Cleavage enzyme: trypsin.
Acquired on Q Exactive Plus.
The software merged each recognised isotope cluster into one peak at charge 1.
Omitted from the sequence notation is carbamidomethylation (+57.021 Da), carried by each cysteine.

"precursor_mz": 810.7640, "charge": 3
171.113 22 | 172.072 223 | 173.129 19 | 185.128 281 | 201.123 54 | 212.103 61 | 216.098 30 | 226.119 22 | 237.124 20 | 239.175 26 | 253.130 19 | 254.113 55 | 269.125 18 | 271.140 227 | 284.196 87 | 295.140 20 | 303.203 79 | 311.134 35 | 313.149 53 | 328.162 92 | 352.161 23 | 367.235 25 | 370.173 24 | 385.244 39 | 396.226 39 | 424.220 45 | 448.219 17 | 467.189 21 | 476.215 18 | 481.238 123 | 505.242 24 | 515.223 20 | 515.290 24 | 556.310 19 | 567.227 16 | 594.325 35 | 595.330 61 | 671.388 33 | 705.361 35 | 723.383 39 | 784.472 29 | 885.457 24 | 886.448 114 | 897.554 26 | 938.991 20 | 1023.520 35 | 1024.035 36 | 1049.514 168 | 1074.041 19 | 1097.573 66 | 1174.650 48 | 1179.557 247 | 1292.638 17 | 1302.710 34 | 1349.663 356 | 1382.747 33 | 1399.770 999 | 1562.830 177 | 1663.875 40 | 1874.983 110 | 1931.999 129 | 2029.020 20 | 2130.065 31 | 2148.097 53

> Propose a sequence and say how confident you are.
ALVTNGPNTYPGANYIIRPDGVK
Estimated confidence: very high
Lower-ranked matches: none in contention

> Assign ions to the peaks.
{"1399.770": "y13", "185.128": "b2", "172.072": "internal-NG", "1562.830": "y14", "1931.999": "y18", "1874.983": "y17", "284.196": "b3", "303.203": "y3", "212.103": "internal-PN", "201.123": "internal-VT", "313.149": "internal-PNT", "1174.650": "y10", "1663.875": "y15", "385.244": "b4", "1023.520": "y19²⁺", "1302.710": "y12", "1382.747": "y13-NH3", "671.388": "y6", "2130.065": "y20-NH3", "216.098": "internal-TN", "784.472": "y7", "897.554": "y8", "367.235": "b4-H2O", "370.173": "internal-TNGP", "515.290": "y5", "226.119": "internal-PGA", "295.140": "internal-PNT-H2O", "2029.020": "y19-NH3", "173.129": "internal-VT-CO", "556.310": "b6", "1074.041": "y20²⁺", "476.215": "internal-PNTY", "269.125": "internal-NGP"}